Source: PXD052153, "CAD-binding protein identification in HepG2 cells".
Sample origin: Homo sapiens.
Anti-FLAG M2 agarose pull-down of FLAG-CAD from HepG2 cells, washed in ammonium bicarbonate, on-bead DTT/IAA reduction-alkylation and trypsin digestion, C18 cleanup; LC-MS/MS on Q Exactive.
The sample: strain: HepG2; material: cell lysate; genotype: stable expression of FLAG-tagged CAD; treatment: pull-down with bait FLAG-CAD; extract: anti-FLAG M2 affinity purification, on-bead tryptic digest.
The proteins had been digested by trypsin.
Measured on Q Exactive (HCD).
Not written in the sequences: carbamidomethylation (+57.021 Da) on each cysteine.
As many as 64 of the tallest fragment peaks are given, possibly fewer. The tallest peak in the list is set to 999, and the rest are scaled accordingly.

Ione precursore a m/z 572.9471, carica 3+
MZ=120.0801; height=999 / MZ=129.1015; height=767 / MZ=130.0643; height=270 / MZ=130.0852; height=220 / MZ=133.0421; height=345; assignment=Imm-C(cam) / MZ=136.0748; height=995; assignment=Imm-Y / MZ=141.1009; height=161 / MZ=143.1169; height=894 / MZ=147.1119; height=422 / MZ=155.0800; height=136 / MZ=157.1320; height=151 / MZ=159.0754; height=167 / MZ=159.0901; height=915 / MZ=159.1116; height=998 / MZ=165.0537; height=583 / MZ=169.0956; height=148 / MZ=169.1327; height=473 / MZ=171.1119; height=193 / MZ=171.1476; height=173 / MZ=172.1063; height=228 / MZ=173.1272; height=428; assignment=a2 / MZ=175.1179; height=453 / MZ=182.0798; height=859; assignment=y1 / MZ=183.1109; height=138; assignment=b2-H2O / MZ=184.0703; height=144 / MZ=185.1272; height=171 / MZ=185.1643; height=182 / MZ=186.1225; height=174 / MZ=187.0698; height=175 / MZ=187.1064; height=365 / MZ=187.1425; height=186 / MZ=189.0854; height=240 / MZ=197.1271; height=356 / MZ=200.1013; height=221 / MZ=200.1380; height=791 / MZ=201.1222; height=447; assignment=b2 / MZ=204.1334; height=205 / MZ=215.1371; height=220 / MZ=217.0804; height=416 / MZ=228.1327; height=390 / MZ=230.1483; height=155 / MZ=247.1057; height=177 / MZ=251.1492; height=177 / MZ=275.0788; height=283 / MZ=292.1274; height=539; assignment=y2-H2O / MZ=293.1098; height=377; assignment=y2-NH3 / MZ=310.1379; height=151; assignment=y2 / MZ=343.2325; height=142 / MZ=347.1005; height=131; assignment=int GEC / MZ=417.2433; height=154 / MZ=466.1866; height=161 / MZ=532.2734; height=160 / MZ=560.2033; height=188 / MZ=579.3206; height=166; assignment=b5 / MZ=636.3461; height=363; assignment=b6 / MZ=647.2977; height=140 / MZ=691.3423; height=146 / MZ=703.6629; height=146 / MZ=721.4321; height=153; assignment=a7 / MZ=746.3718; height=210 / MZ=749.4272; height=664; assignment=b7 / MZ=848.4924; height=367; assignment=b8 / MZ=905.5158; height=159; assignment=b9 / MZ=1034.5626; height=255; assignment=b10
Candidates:
1) VTQHLGIVGECNVQY (0.99)
Theoretical neutral mass: 1715.8301 Da
Mass error: -6.2 ppm
Cleavages seen: 9 of 14
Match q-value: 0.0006
Precursor neutral mass: 1715.819 Da
Termini: one end was not made by the enzyme
Order not fixed by the main ion series: V1-T2, Q3-L5, C11-V13